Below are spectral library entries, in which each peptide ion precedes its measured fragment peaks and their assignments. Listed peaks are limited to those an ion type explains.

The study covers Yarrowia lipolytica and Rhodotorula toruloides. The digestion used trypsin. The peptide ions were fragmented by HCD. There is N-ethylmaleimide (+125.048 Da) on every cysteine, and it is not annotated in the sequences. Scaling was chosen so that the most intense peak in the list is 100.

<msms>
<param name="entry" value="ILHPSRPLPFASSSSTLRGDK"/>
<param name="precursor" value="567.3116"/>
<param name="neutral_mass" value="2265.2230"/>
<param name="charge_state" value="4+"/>
<mz>110.070 129.101 130.086 147.111 183.148 199.179 211.143 227.174 251.149 346.221 364.233 432.234 451.564 475.747 476.504 510.769 511.020 519.261 539.040 539.292 551.327 554.779 562.800 588.352 602.652 615.360 635.004 676.839 680.690 689.392 707.378 718.375 776.425 863.452 950.490 952.003 1037.514 1108.560</mz>
<h>26 3 2 8 3 13 3 4 6 3 27 3 3 3 2 74 39 6 5 5 6 4 2 2 2 2 100 6 51 4 3 4 8 6 5 14 6 3</h>
<ion>"H immonium" "y1-H2O" "y1-NH3" "y1" "int PL-CO" "a2" "int PL" "b2" "int LH" "b3-H2O" "b3" "y8²⁺" "y13³⁺" "y9²⁺" "y18⁴⁺" "y19⁴⁺" "y19⁴⁺ iso1" "y10²⁺" "y20⁴⁺" "y20⁴⁺ iso1" "int PSRPL" "y11²⁺" "prec-H2O⁴⁺" "y5" "y17³⁺" "b11²⁺" "y18³⁺" "y13²⁺" "y19³⁺" "y6" "b20³⁺" "y20³⁺" "y7" "y8" "y9" "y18²⁺" "y10" "y11"</ion>
</msms>
Chance of being right: 99%

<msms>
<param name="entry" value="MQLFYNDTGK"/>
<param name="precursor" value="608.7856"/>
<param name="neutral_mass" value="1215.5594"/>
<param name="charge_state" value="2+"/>
<mz>120.080 129.102 136.075 147.112 204.134 214.154 232.111 233.164 242.149 243.079 260.106 261.158 283.144 305.182 311.139 356.163 373.190 393.139 420.208 422.695 492.263 517.225 520.260 534.256 540.209 543.265 600.273 679.307 680.281 697.314 826.367 844.382 939.451 940.442 957.464 1067.512 1068.495 1085.524</mz>
<h>5 2 3 2 3 1 2 2 2 15 63 2 1 9 1 2 16 1 5 2 1 2 1 24 2 2 4 1 1 31 2 57 3 2 100 1 15 7</h>
<ion>"F immonium" "y1-H2O" "Y immonium" "y1" "y2" "int QL-CO" "a2" "int LF-CO" "int QL" "b2-NH3" "b2" "int LF" "int FY-CO" "y3" "int FY" "b3-NH3" "b3" "int YND" "y4" "y7²⁺" "a4" "y5-NH3" "b4" "y5" "int FYND" "y9²⁺" "prec-NH3²⁺" "y6-H2O" "y6-NH3" "y6" "y7-H2O" "y7" "y8-H2O" "y8-NH3" "y8" "y9-H2O" "y9-NH3" "y9"</ion>
</msms>
Chance of being right: 99%

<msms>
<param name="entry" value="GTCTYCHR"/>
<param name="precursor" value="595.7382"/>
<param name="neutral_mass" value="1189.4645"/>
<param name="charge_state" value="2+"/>
<mz>110.070 131.080 136.075 141.065 159.075 175.118 295.151 302.116 312.177 330.112 352.151 369.121 387.132 393.669 402.677 488.176 493.175 507.701 508.191 516.704 540.233 567.227 586.733 703.297 786.332 804.344 1032.402</mz>
<h>18 22 5 5 17 24 5 14 13 7 5 24 4 6 6 4 3 9 3 69 45 21 33 72 3 100 81</h>
<ion>"H immonium" "a2" "Y immonium" "b2-H2O" "b2" "y1" "y2-NH3" "int TC-CO" "y2" "int TC" "y4²⁺" "b3-H2O" "b3" "y5-H2O²⁺" "y5²⁺" "b4" "int CTY" "y6-H2O²⁺" "y6-NH3²⁺" "y6²⁺" "y3" "y7²⁺" "prec-H2O²⁺" "y4" "y5-H2O" "y5" "y6"</ion>
</msms>
Chance of being right: 99%